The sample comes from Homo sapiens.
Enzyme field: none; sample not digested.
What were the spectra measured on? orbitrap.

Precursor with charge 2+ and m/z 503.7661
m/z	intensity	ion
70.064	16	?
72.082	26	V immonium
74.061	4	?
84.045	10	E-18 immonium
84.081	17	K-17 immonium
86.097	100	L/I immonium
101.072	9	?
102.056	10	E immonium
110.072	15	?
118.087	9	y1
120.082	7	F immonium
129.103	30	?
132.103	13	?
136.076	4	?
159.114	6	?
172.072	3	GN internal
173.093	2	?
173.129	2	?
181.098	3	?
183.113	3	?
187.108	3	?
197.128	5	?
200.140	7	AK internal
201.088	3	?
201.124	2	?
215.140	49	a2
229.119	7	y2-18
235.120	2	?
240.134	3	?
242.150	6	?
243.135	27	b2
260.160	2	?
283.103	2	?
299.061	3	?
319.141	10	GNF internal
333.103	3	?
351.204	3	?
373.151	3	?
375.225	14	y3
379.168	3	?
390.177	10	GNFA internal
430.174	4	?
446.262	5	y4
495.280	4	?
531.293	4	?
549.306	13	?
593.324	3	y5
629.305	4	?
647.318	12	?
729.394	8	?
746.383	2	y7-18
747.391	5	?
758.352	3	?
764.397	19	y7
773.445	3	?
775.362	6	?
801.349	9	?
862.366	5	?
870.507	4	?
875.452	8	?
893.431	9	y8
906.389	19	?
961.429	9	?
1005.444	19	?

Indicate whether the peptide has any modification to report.
No modifications to list.

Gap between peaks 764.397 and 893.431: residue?
Gap: 129.034 | Match: glutamate (E) | Residue mass: 129.043

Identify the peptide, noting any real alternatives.
LEGNFAKEV
P(correct): 99%

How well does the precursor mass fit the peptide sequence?
Using the theoretical m/z of 503.7638, one obtains an error of +4.5 ppm.

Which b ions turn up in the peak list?
b2.

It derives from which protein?
mRNA-capping enzyme (RNGTT, O60942), residues 425 to 433.